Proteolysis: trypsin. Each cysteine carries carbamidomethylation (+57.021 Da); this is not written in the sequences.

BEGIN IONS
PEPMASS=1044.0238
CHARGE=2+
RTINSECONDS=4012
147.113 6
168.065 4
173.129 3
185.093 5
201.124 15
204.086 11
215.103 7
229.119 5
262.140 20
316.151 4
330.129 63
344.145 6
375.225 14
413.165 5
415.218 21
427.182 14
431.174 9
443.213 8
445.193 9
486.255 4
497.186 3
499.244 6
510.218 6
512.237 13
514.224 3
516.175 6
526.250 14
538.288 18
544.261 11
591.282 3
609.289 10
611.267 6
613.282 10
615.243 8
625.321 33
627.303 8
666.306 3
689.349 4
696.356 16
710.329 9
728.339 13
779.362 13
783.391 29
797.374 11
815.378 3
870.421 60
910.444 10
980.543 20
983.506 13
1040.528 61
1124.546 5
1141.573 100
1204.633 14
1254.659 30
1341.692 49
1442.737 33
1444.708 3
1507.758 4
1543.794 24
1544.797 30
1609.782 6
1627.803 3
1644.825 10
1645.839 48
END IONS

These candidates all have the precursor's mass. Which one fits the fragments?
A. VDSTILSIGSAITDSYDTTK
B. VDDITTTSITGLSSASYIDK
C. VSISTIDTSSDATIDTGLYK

Option B.

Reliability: almost certain
Explained peaks:
  147.113 y1
  173.129 internal-SI-CO
  201.124 internal-SI
  215.103 b2
  229.119 internal-DI
  262.140 y2
  330.129 b3
  344.145 internal-DDI
  375.225 y3
  415.218 a4
  443.213 b4
  445.193 internal-DDIT
  526.250 b5-H2O
  538.288 y4
  544.261 b5
  625.321 y5
  627.303 b6-H2O
  696.356 y6
  783.391 y7
  815.378 b8-H2O
  870.421 y8
  983.506 y9
  1040.528 y10
  1124.546 y11-NH3
  1141.573 y11
  1254.659 y12
  1341.692 y13
  1442.737 y14
  1444.708 b15-H2O
  1543.794 y15
  1544.797 y15 isotope
  1627.803 y16-NH3
  1644.825 y16